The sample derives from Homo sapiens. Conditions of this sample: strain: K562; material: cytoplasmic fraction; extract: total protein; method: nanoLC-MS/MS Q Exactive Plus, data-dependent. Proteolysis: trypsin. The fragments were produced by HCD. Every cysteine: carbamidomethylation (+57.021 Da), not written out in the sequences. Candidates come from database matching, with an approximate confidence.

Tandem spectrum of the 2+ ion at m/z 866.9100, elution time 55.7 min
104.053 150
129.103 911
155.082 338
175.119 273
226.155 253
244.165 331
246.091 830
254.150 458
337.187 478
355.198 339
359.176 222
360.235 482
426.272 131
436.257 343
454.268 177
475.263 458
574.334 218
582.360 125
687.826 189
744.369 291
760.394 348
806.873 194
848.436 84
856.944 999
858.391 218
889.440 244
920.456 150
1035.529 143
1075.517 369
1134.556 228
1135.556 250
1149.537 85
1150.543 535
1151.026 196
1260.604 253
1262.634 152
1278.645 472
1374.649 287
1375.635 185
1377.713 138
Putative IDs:
  MNINGQWEGEVN(deam)GRK (0.99)
Mods: deamidation on N12
Chemical formula: C72H113N23O25S
Share of listed intensity explained: 44%
Bond coverage: 9 of 14
Source protein: Crk-like protein (CRKL, P46109)
Position in protein: 269-283
Species: Homo sapiens
Measured neutral mass: 1731.805 Da
Marked peaks:
  104.053 imm M
  129.103 y1-H2O
  246.091 b2
  359.176 b3
  360.235 y3
  475.263 y4
  574.334 y5
  687.826 y12++
  744.369 y13++
  760.394 y7
  858.391 precursor-NH3++
  889.440 y8
  1075.517 y9
  1260.604 y11
  1374.649 y12